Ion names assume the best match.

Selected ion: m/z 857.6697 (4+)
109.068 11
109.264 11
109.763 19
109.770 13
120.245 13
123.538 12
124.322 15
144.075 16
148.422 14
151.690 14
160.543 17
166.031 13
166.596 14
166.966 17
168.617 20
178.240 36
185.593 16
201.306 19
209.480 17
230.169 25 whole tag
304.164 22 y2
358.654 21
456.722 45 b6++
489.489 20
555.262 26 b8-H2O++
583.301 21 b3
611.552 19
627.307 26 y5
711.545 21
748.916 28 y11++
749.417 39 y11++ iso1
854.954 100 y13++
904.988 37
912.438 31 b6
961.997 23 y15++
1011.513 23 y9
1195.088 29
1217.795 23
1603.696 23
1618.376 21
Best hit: [TMT6plex]-HTDTNNQSAC[Carbamidomethyl]FDVPDQK[TMT6plex]PVSTPPEER
Certainty: 0.90
Error: -0.6 ppm
Share of listed intensity explained: 44%
Bonds covered: 8 of 25
Source protein: BAT2 N-terminal domain-containing protein (PRRC2C, A0ABI7WD04)
Protein positions: 891-916
Residues whose order the peaks leave open: H1-D3, T4-N6, Q7-F11, D12-V13, P14-D15, Q16-K17, P18-T21, P22-E24, E25-R26

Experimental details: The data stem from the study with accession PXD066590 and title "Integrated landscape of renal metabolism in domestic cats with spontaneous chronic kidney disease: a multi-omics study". Origin (species): Felis catus. Recorded for this sample: material: kidney cortex. Protease for the digest: trypsin. For these measurements the instrument was Orbitrap Fusion Lumos.